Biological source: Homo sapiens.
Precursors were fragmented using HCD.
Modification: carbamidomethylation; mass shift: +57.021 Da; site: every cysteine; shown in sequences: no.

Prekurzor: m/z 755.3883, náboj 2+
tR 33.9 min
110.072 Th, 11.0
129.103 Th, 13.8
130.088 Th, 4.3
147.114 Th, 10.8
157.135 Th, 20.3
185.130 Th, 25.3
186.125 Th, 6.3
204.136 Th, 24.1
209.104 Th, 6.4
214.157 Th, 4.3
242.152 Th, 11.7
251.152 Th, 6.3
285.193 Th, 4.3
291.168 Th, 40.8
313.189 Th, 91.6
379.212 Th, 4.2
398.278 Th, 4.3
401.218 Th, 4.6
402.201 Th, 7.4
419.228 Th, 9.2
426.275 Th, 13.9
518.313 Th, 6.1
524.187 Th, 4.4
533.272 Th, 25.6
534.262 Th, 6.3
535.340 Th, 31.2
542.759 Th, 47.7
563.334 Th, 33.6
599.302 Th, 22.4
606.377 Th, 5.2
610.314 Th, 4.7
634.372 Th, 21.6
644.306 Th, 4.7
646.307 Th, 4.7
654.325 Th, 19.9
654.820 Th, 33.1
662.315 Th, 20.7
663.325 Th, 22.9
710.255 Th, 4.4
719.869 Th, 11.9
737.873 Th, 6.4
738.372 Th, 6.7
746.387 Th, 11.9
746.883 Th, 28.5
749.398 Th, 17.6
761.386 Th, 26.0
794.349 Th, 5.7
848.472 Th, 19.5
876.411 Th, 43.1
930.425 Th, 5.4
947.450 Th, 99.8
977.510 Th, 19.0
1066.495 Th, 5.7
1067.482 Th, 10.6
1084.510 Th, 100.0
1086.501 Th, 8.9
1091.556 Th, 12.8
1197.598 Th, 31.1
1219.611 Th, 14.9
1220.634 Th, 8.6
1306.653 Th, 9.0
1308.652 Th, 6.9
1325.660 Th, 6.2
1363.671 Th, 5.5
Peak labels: 147.114 y1, 204.136 y2, 291.168 y3, 419.228 y4, 533.272 y5, 662.315 y6, 761.386 y7, 876.411 y8, 947.450 y9, 1084.510 y10, 542.759 y10++, 1197.598 y11, 599.302 y11++, 1325.660 y12, 663.325 y12++, 719.869 y13++, 185.130 b2, 313.189 b3, 426.275 b4, 563.334 b5, 634.372 b6, 749.398 b7, 848.472 b8, 977.510 b9, 1091.556 b10, 1219.611 b11, 610.314 b11++, 1306.653 b12, 1363.671 b13, 129.103 y1-H2O, 130.088 y1-NH3, 186.125 y2-H2O, 401.218 y4-H2O, 402.201 y4-NH3, 644.306 y6-H2O, 930.425 y9-NH3, 1066.495 y10-H2O, 1067.482 y10-NH3, 654.325 y12-H2O++, 654.820 y12-NH3++, 157.135 a2, 285.193 a3, 398.278 a4, 535.340 a5, 606.377 a6, 746.387 precursor-H2O++, 746.883 precursor-NH3++, 209.104 int HA, 214.157 int LQ-CO, 242.152 int LQ, 251.152 int LH, 379.212 int QLH, 110.072 immonium H
Best match: ALQLHADVENQSGK
How sure: confident
Competing matches: none in contention
PTMs: none | Error: +2.5 ppm | Bond coverage: 13 of 13 | Order taken from the database: none